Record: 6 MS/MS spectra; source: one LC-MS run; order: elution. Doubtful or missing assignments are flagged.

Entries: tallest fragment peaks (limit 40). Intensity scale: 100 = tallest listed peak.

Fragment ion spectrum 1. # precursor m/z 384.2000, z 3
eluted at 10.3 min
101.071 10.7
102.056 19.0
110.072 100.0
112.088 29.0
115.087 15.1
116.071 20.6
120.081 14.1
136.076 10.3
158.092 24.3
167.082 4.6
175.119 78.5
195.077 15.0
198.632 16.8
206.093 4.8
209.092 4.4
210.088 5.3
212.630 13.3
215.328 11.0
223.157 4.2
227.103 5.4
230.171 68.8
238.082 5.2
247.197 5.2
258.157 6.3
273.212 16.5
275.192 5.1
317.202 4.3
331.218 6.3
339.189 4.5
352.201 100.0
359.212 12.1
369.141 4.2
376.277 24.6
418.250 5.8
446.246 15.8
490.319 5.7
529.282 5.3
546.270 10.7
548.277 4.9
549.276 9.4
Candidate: unidentified

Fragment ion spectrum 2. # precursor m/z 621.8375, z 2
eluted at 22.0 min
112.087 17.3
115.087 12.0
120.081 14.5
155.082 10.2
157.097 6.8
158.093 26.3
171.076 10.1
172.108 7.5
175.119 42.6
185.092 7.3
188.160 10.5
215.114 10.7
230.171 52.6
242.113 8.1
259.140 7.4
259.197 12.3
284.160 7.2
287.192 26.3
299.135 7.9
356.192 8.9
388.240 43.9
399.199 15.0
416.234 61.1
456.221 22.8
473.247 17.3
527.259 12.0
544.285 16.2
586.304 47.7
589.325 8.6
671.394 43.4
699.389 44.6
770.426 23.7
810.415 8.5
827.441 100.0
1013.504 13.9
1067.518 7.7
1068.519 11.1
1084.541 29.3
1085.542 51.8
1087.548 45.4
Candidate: no peptide assigned

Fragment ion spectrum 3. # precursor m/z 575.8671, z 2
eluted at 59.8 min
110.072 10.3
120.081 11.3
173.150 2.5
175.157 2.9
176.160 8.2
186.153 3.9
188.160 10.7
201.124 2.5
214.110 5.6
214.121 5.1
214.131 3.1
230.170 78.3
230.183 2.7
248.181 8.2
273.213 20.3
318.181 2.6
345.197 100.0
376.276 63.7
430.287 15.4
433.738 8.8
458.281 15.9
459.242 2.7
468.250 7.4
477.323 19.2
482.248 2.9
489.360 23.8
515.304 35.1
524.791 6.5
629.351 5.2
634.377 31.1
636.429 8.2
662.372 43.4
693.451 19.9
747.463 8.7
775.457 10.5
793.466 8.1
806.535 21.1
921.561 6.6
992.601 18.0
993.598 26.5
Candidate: unassigned

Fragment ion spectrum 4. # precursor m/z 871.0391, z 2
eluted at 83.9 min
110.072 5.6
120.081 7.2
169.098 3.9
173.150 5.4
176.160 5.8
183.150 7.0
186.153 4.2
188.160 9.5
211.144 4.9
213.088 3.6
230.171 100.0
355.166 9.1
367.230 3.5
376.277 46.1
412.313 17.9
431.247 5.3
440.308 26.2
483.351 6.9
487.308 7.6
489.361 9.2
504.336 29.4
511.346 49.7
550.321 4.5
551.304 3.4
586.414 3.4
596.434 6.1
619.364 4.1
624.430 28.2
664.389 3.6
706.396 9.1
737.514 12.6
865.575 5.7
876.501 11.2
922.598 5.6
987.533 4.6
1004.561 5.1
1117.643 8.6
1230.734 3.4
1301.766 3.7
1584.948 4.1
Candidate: no confident match

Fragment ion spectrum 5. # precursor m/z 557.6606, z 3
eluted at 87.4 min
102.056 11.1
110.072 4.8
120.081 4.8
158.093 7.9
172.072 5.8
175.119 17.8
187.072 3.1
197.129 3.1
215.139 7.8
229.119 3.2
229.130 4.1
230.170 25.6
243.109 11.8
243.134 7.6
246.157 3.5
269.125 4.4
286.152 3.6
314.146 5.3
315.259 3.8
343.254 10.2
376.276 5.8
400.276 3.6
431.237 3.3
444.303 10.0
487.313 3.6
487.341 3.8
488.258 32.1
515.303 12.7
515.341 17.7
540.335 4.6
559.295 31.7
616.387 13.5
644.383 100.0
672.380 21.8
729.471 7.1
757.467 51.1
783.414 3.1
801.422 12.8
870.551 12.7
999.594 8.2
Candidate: no peptide assigned

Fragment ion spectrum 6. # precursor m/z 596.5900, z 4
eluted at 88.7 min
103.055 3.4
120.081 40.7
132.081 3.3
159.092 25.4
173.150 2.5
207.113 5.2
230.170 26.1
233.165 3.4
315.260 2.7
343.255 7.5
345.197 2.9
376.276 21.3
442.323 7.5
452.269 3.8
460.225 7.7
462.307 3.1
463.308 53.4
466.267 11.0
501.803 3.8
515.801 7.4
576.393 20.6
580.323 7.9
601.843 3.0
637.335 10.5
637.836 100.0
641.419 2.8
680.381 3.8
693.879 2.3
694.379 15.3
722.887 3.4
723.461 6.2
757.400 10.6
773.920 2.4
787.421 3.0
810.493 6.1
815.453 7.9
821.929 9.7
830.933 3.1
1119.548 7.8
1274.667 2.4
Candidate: no reliable match

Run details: The sample analysed here came from Mus musculus. The digest was prepared with trypsin. Mass spectrometer used: Q Exactive HF.